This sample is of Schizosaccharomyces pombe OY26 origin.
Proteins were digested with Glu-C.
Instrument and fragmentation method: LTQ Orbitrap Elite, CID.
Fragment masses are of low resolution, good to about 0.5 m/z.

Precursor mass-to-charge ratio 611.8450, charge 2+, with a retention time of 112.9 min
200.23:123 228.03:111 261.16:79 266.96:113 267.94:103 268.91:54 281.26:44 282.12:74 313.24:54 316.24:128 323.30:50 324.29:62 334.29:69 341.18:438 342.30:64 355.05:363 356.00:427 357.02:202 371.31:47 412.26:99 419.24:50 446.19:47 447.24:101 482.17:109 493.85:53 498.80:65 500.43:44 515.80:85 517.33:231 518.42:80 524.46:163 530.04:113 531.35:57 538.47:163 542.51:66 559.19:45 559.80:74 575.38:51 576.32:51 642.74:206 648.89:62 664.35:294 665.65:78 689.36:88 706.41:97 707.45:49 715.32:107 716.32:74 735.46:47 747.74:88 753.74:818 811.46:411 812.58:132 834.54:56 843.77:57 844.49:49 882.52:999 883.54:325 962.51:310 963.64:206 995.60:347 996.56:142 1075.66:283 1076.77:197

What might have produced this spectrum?
NLIAFFKQLE, 0.99

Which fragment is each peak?
261.16 y2 +LE, 517.33 y4 +KQ, 664.35 y5 +F, 811.46 y6 +F, 882.52 y7 +A, 995.60 y8 +I, 228.03 b2 +NL, 341.18 b3 +I, 412.26 b4 +A, 706.41 b6 +FF, 834.54 b7 +K, 962.51 b8 +Q, 1075.66 b9 +L, 538.47 b9++, 323.30 b3-H2O, 324.29 b3-NH3, 689.36 b6-NH3, 200.23 a2, 313.24 a3, 531.35 a5, 518.42 y4 isotope, 707.45 b6 isotope, 812.58 y6 isotope, 883.54 y7 isotope, 963.64 b8 isotope, 996.56 y8 isotope, 1076.77 b9 isotope

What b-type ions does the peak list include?
b2, b3, b4, b6, b7, b8 and b9.

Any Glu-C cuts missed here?
No, none.